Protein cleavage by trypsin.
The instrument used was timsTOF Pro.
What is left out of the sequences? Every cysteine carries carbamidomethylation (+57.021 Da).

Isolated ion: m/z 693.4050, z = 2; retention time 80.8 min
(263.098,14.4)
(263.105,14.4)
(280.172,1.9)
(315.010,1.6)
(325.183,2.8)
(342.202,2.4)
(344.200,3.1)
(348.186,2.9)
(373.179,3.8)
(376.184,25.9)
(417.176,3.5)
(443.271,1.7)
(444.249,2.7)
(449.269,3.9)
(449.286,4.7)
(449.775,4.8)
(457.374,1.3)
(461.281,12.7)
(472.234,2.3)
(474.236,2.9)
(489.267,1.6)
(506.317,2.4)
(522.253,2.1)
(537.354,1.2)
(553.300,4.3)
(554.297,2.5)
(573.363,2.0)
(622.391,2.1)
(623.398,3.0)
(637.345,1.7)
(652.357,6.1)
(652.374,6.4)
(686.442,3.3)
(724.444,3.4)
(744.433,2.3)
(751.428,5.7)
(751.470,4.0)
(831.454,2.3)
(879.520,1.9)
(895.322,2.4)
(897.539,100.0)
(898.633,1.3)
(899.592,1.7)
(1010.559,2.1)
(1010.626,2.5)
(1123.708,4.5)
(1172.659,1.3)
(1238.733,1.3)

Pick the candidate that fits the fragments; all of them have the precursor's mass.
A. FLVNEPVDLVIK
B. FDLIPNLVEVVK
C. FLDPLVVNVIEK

Which one? B, FDLIPNLVEVVK. b and y ions matched to peaks: 2 for A, 10 for B and 3 for C.

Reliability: 99%
Fragment ions:
m/z 573.36: y5
m/z 686.44: y6
m/z 897.54: y8
m/z 449.27: y8^2+
m/z 1010.63: y9
m/z 1123.71: y10
m/z 1238.73: y11
m/z 263.11: b2
m/z 376.18: b3
m/z 489.27: b4
m/z 879.52: y8-H2O
m/z 348.19: a3
m/z 342.20: internal DLI
m/z 553.30: internal PNLVE